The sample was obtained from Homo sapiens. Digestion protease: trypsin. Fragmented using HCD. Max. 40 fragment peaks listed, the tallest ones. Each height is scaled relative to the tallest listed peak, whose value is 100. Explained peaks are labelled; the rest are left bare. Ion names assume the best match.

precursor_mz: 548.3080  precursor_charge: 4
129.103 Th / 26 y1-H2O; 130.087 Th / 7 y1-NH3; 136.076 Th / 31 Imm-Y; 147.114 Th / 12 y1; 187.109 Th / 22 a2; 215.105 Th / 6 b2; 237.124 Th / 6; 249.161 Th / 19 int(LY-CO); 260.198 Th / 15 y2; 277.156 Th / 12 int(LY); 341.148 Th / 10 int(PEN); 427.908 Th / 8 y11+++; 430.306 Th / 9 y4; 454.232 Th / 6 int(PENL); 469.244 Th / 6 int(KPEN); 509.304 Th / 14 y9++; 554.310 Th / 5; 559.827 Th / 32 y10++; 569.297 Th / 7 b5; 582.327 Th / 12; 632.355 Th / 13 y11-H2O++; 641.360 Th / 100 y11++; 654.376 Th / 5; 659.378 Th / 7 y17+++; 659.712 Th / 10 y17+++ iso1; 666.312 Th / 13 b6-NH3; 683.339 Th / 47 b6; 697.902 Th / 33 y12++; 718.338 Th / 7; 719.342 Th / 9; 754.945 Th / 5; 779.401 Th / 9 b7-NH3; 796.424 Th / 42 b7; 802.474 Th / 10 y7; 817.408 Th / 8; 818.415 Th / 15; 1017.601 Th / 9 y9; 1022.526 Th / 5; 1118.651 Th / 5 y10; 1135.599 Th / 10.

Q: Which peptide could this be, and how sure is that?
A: DVKPENLLYTSKEKDAVLK
Confidence: secure, 99%

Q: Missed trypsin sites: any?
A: 2, after K12 and K14.

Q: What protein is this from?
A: MAP kinase-activated protein kinase 3 (MAPKAPK3, Q16644), residues 166 to 184.

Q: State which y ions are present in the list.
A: y1, y2, y4, y7, y9, y10, y11, y12 and y17.

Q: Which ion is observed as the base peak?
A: Assignment for m/z 641.360: y11++, i.e. the last 11 residues (YTSKEKDAVLK), charge 2+.